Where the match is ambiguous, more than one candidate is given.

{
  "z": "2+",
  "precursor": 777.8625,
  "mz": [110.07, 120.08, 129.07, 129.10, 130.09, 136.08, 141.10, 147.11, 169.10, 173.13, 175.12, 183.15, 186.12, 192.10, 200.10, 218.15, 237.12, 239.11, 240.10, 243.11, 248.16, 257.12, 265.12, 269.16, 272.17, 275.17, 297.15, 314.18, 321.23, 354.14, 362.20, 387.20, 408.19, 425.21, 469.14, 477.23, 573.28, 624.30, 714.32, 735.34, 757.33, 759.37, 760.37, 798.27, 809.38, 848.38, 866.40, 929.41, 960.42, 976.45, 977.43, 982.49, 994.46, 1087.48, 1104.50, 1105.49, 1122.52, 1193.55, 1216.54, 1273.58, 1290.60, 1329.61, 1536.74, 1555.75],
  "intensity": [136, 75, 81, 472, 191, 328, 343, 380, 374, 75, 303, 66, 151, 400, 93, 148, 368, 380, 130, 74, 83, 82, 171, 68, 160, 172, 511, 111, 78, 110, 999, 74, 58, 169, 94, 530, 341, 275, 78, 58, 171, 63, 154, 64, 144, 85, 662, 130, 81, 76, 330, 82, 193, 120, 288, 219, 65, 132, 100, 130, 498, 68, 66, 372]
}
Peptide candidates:
1. YTPAQQGGQFN[Deamidated]SGAK [very high, 99%]
Modifications: deamidation on N11; Formula: C67H99N19O24; Precursor error: -0.4 ppm; Share of listed intensity explained: 66%; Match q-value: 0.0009
Explained peaks:
* 147.11 = y1
* 218.15 = y2
* 275.17 = y3
* 362.20 = y4
* 477.23 = y5
* 624.30 = y6
* 809.38 = y8
* 866.40 = y9
* 994.46 = y10
* 1122.52 = y11
* 1193.55 = y12
* 1290.60 = y13
* 265.12 = b2
* 129.10 = y1-18
* 130.09 = y1-17
* 735.34 = y7-17
* 976.45 = y10-18
* 977.43 = y10-17
* 1104.50 = y11-18
* 1105.49 = y11-17
* 1273.58 = y13-17
* 237.12 = a2
* 129.07 = internal GA
* 141.10 = internal PA-28
* 169.10 = internal PA
* 200.10 = internal AQ
* 243.11 = internal QGG
* 257.12 = internal QQ
* 297.15 = internal PAQ
* 425.21 = internal PAQQ
* 120.08 = imm F
* 136.08 = imm Y

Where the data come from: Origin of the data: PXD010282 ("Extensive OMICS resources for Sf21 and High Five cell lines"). Organisms in this study: Spodoptera frugiperda and Trichoplusia ni. The sample was digested using trypsin. The peak lists were processed by MaxQuant, which moves fragments of known charge to their 1+ m/z.